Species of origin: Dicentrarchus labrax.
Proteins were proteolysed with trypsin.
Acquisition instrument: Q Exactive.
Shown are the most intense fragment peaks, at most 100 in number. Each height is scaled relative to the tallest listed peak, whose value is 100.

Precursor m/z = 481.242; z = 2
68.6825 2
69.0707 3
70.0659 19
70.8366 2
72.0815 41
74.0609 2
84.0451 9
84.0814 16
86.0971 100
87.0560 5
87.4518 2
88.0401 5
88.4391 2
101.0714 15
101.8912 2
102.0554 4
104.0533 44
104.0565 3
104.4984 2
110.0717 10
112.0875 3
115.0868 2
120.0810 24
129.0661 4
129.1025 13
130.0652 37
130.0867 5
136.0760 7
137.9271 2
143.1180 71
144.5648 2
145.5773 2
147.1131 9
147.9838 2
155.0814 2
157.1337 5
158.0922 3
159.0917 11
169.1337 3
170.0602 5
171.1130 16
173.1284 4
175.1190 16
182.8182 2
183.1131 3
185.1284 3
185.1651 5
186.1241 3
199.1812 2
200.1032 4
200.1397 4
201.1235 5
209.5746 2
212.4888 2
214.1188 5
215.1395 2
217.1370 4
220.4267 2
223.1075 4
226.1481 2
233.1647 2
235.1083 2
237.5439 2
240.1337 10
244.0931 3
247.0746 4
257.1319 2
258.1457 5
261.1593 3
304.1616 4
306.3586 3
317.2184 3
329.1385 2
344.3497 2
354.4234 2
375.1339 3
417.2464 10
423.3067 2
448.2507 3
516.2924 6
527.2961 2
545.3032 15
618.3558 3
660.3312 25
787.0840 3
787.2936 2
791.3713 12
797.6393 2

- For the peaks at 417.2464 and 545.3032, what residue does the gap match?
  Peak-to-peak difference 128.0568; matches glutamine (Q), residue mass 128.0586.

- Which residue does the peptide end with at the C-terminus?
  Residue: arginine (R).

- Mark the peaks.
  immonium E-H2O (84.0451); immonium L/I (86.0971); immonium D (88.0401); immonium Q (101.0714); immonium E (102.0554); immonium M (104.0533); immonium R-NH3 (112.0875); a2 (143.1180); y1-NH3 (158.0922); b2 (171.1130); y1 (175.1190); int DQ (244.0931); int MD (247.0746); y2 (304.1616); int MDQ (375.1339); y3 (417.2464); y4-H2O (527.2961); y4 (545.3032); y5 (660.3312); y6 (791.3713)

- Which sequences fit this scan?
  * GLMDQLER (secure)

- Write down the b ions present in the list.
  b2.